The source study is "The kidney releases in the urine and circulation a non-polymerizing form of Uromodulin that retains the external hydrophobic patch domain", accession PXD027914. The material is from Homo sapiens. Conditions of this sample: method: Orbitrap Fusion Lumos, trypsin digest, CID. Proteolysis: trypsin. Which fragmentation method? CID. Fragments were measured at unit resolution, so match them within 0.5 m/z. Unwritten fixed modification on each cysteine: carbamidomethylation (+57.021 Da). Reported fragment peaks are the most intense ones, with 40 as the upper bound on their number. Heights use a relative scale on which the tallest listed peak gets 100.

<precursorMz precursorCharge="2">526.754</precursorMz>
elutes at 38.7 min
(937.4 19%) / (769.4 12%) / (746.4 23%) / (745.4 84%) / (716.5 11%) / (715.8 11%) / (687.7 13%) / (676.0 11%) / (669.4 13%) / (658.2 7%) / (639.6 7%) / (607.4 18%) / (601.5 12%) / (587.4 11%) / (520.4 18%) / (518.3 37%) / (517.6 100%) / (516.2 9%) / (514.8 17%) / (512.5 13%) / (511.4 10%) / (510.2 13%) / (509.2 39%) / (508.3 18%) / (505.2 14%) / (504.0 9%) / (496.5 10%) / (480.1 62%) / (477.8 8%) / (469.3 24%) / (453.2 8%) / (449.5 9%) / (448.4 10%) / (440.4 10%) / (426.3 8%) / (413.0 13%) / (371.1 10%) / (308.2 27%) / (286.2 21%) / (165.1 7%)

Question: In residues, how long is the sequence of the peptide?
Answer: 9 amino acid residues.

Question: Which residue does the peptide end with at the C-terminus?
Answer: P (proline).

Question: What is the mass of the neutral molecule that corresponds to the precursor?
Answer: 1051.493 Da, obtained as 2 × (m/z − 1.00728).

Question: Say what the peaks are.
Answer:
440.4 → y4+
587.4 → y5+ +F
745.4 → y7+ +GT
453.2 → y8++ +C
308.2 → b2+ +FC
769.4 → b6+
937.4 → b8+ +PA
469.3 → b8++
517.6 → precursor-H2O++
746.4 → y7+ iso1

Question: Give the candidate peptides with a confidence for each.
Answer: FCGTFRPAP
How sure: very high, 99%
Alternative assignments: none in contention

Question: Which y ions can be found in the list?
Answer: y4, y5, y7 and y8.